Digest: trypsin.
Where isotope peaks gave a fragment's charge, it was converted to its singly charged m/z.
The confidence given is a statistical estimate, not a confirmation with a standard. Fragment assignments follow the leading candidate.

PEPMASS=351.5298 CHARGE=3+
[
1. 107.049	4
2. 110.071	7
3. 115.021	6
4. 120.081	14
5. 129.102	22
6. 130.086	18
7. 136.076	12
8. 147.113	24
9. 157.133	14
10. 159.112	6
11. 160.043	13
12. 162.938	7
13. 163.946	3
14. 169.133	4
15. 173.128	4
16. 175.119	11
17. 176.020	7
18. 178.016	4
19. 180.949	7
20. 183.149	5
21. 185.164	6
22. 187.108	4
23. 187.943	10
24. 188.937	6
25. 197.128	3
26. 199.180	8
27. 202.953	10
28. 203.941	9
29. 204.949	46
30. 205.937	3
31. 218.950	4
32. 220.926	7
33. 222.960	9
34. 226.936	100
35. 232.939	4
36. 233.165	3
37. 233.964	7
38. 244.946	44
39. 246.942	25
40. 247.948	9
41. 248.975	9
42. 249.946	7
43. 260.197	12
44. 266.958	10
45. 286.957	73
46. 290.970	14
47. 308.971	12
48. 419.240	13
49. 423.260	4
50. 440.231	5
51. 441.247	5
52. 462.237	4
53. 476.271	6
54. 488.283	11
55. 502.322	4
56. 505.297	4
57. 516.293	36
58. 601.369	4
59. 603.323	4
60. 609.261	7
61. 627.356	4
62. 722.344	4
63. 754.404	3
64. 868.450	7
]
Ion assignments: 147.113 is y1 | 129.102 is y1-H2O | 130.086 is y1-NH3 | 157.133 is a2 | 260.197 is y2 | 868.450 is y7 | 110.071 is imm H | 502.322 is y4 | 754.404 is y6
Shortlist: {"ALNDHELIK": "fairly confident"}
Chemical formula: C46H77N13O15 | Precursor mass error: +1.3 ppm | Matched intensity: 14% | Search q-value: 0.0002 | Order not shown by the fragments: A1-L2, D4-H5, E6-L7